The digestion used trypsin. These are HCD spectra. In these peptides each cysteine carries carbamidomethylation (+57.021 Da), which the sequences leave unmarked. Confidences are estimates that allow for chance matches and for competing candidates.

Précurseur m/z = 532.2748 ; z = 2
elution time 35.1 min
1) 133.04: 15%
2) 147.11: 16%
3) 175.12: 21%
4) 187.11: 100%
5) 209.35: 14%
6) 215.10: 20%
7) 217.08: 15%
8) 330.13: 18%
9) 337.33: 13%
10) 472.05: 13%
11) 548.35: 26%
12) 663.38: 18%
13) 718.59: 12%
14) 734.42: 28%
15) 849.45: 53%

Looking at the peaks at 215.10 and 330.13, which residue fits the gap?
The gap comes to 115.03. The residue that fits is aspartate (D), residue mass 115.03.

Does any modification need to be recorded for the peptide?
No reportable modification.

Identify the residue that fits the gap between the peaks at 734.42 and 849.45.
The step is 115.03; aspartate (D) has residue mass 115.03 and matches it.

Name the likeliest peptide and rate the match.
DVDADLFIR
Confidence: 99%

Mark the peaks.
175.12 y1, 187.11 a2, 215.10 b2, 330.13 b3, 548.35 y4, 663.38 y5, 734.42 y6, 849.45 y7

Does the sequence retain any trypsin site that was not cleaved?
The peptide contains none.

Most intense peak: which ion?
The annotation at m/z 187.11 is a2, which stands for the first 2 residues (DV), charge 1+, minus CO.

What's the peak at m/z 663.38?
mz=663.38; ion=y5; description=the last 5 residues (DLFIR), charge 1+